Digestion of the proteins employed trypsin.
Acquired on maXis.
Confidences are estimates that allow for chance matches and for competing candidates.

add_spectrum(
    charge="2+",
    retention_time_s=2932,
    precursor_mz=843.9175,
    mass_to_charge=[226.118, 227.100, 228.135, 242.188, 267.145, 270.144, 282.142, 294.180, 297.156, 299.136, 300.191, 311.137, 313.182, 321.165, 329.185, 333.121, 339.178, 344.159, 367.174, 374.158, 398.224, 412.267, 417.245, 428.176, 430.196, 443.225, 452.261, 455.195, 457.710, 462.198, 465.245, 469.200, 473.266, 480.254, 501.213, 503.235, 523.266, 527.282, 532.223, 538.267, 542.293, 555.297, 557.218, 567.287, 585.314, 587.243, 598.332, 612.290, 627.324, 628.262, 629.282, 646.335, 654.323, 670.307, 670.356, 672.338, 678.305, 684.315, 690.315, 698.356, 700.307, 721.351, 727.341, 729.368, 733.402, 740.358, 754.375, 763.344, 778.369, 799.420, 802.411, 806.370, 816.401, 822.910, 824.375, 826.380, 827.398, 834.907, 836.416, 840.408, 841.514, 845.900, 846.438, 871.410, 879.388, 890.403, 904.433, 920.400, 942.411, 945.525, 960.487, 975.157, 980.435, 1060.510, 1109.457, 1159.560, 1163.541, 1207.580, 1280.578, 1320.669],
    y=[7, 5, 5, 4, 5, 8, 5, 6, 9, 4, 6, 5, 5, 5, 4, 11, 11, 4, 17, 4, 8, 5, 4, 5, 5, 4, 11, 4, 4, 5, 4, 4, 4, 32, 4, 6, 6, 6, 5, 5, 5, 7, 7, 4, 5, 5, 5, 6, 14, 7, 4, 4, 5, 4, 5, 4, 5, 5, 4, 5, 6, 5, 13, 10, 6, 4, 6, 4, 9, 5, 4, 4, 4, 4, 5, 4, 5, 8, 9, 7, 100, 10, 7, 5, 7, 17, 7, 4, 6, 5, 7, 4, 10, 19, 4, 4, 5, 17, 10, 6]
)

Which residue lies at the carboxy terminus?
K, lysine.

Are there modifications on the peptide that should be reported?
No, there is none to report.

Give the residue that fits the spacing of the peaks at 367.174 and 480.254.
Here the gap is 113.080, a match for leucine or isoleucine (L/I) with its residue mass of 113.084.

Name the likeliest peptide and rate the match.
AGTHIFAVYGDNFFK
Est. probability: 99%
Runners-up: none

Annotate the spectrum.
m/z 294.180: y2
m/z 555.297: y4
m/z 670.307: y5
m/z 727.341: y6
m/z 890.403: y7
m/z 1060.510: y9
m/z 1207.580: y10
m/z 1320.669: y11
m/z 729.368: y12²⁺
m/z 367.174: b4
m/z 480.254: b5
m/z 627.324: b6
m/z 698.356: b7
m/z 960.487: b9
m/z 538.267: y4-NH3
m/z 339.178: a4
m/z 452.261: a5
m/z 834.907: parent-H2O²⁺

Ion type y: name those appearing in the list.
y2, y4, y5, y6, y7, y9, y10, y11 and y12.